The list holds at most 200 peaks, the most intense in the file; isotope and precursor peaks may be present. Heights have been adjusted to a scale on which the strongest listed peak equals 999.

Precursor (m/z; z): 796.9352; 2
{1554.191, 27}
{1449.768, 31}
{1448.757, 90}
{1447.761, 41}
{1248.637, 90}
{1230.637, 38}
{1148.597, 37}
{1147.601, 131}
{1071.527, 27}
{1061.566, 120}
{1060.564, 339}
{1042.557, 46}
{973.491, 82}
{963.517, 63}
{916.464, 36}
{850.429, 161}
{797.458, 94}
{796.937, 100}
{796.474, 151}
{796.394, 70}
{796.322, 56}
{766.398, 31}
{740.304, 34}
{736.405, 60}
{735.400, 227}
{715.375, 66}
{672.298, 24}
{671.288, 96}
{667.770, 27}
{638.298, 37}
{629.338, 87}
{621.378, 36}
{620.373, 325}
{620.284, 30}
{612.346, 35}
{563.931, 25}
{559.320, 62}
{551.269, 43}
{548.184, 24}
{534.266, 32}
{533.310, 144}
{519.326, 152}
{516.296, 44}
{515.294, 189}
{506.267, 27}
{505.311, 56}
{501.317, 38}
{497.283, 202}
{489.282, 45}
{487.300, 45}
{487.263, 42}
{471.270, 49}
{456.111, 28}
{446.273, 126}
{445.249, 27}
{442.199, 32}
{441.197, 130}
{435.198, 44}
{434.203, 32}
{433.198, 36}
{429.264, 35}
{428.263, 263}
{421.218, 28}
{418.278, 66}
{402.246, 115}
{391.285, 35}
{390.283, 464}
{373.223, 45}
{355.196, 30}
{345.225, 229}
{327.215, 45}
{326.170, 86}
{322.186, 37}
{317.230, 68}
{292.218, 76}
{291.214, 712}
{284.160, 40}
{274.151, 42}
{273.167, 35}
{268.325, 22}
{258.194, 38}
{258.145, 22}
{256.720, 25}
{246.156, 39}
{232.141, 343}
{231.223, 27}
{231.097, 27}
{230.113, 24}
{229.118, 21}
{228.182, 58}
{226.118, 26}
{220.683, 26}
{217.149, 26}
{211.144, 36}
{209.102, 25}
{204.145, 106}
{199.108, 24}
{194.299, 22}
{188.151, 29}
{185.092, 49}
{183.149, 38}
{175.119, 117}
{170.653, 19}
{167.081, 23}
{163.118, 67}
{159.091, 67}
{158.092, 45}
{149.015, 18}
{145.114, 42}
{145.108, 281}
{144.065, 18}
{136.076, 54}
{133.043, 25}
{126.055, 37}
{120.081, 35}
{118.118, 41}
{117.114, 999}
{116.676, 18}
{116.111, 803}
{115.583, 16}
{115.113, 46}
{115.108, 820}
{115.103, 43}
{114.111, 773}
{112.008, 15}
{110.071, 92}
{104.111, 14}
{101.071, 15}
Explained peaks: y1 (291.214), y2 (390.283), y3 (519.326), y4 (620.373), y5 (735.400), y6 (850.429), y7 (963.517), y8 (1060.564), y9 (1147.601), y10 (1248.637), b1 (232.141), b2 (345.225), b3 (446.273), b4 (533.310), b8 (973.491), y3-18 (501.317), y8-18 (1042.557), y10-18 (1230.637), b2-18 (327.215), b3-18 (428.263), b4-18 (515.294), b5-18 (612.346), a1 (204.145), a2 (317.230), a3 (418.278), a4 (505.311), parent^2 (796.937), internal-SP-18 (167.081), internal-PL-28 (183.149), internal-SP (185.092), internal-PL (211.144), internal-LD (229.118), internal-TE (231.097), internal-PLD (326.170), internal-PLDD (441.197), internal-PLDDTE (671.288), cleaved tag (145.108), tag reporter (114.111), tag reporter (115.103), tag reporter (115.108), tag reporter (115.113), tag reporter (116.111), tag reporter (117.114), tag reporter+i (118.118), y1+i (292.218), y2+i (391.285), b3-18+i (429.264), internal-PLDD+i (442.199), b4-18+i (516.296), y4+i (621.378), y5+i (736.405), y8+i (1061.566), y9+i (1148.597)
Peptide call: [iTRAQ4plex]-SLTSPLDDTEVK[iTRAQ4plex] [very high, 99%]
Molecular formula: C63[13C]6H117N15[15N]2O25 | Error: +0.6 ppm | Matched intensity: 74% | Bonds covered: 11 of 11 | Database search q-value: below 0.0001 | Protein's organism: Mus musculus | Order taken from the database: none

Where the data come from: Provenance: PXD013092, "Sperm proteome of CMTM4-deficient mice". Species of origin: Mus musculus. The sample: material: sperm; itraq mix: Cmtm4 knockout and wild type. enzyme=trypsin. The experiment used Q Exactive as its mass spectrometer.